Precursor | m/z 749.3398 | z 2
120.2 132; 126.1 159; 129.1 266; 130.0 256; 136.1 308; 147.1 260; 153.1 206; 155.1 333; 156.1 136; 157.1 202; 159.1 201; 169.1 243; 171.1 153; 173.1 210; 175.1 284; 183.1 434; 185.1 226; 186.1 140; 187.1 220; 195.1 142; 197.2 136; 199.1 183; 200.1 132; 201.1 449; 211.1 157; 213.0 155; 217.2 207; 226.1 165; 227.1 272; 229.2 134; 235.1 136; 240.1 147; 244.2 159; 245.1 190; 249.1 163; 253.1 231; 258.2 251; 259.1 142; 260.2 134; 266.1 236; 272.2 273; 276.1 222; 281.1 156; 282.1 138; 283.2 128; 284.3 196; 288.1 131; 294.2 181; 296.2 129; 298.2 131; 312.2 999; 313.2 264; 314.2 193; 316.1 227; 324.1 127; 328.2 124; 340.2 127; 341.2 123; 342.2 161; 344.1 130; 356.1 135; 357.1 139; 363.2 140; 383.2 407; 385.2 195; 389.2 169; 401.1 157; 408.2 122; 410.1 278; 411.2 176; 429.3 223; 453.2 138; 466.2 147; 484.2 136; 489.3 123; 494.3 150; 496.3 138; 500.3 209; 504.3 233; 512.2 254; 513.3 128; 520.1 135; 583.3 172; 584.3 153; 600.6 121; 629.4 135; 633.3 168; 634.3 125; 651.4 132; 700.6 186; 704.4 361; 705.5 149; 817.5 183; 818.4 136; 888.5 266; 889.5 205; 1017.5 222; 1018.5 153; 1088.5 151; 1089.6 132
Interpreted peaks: y1 +K at 147.1; y2 +E at 276.1; y3 +I at 389.2; y4 +D at 504.3; y5 +E at 633.3; y6 +A at 704.4; y7 +L at 817.5; y8 +A at 888.5; y9 +E at 1017.5; y10 +A at 1088.5; b2 +S(ph)L at 281.1; b3 +E at 410.1; y1-H2O at 129.1; y2-H2O at 258.2; b2-H3PO4 at 183.1; b3-H3PO4 at 312.2; b4-H3PO4 at 383.2; b5-H3PO4 at 512.2; b6-H3PO4 at 583.3; a2 at 253.1; a4 at 453.2; y6 iso1 at 705.5; y9 iso1 at 1018.5; y10 iso1 at 1089.6
Candidate sequences:
  S(ph)LEAEALAEDIEK, probability 0.99
Precursor mass error: +0.2 ppm
Share of listed intensity explained: 32%
Bonds covered: 11 of 12
Organism: Mus musculus
Neutral mass: 1496.665 Da

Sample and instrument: Species of origin: Mus musculus. What were the spectra measured on? Orbitrap Fusion Lumos. Fragment m/z values are accurate only to about 0.5.